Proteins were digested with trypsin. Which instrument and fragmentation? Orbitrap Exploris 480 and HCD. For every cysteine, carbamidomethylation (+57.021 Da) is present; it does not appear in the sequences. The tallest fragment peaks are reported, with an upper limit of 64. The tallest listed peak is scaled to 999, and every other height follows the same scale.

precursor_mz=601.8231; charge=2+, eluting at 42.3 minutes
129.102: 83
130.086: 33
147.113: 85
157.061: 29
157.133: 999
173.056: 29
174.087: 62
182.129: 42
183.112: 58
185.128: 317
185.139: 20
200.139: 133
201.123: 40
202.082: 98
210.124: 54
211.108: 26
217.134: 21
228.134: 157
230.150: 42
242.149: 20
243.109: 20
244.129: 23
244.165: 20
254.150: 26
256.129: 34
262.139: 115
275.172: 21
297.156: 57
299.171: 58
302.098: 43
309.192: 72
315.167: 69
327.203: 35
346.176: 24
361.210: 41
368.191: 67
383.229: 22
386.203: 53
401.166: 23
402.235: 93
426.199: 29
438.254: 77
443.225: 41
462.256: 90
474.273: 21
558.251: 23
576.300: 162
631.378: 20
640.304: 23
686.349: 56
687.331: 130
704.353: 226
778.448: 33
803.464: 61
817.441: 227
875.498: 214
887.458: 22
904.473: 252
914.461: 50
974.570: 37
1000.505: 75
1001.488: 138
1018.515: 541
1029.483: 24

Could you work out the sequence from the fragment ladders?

The precursor ion (m/z 601.8231, charge 2+) has a neutral mass of 1201.632 Da.

Series: y; read from: C-terminus; start: water plus a proton (19.018):
y1 147.113: +128.095 = K
y2 262.139: +115.026 = D
y3 361.210: +99.071 = V
y4 462.256: +101.046 = T
y5 576.300: +114.044 = N
y6 704.353: +128.053 = Q
y7 817.441: +113.088 = L/I
y8 904.473: +87.032 = S
y9 1018.515: +114.042 = N
Interval from the last y ion to the full peptide (MH+): 184.12 = a gap (could be A + L/I, in either order)

From the N-terminus, the b series, with one proton (1.007) as its origin:
b2 185.128: +184.121 = a gap (could be A + L/I, in either order)
b3 299.171: +114.043 = N
b4 386.203: +87.032 = S

The steps fix [184.121 Da]NSLQNTVDK, where a mass stands for residues that they leave open. L is written for L/I.

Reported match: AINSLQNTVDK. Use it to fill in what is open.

The gap of 184.121 is AI, calculated 184.121.
Calculated mass 1201.630 Da; observed 1201.632 Da.

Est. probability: 0.99
Explained peaks:
* 147.113 = y1
* 262.139 = y2
* 361.210 = y3
* 462.256 = y4
* 576.300 = y5
* 704.353 = y6
* 817.441 = y7
* 904.473 = y8
* 1018.515 = y9
* 185.128 = b2
* 299.171 = b3
* 386.203 = b4
* 129.102 = y1-H2O
* 130.086 = y1-NH3
* 244.129 = y2-H2O
* 686.349 = y6-H2O
* 687.331 = y6-NH3
* 1000.505 = y9-H2O
* 1001.488 = y9-NH3
* 368.191 = b4-H2O
* 157.133 = a2
* 174.087 = int(NS-CO)
* 183.112 = int(SL-H2O)
* 200.139 = int(IN-CO)
* 201.123 = int(SL)
* 202.082 = int(NS)
* 228.134 = int(IN)
* 242.149 = int(LQ)
* 243.109 = int(QN)
* 297.156 = int(INS-H2O)
* 315.167 = int(INS)
* 443.225 = int(NSLQ)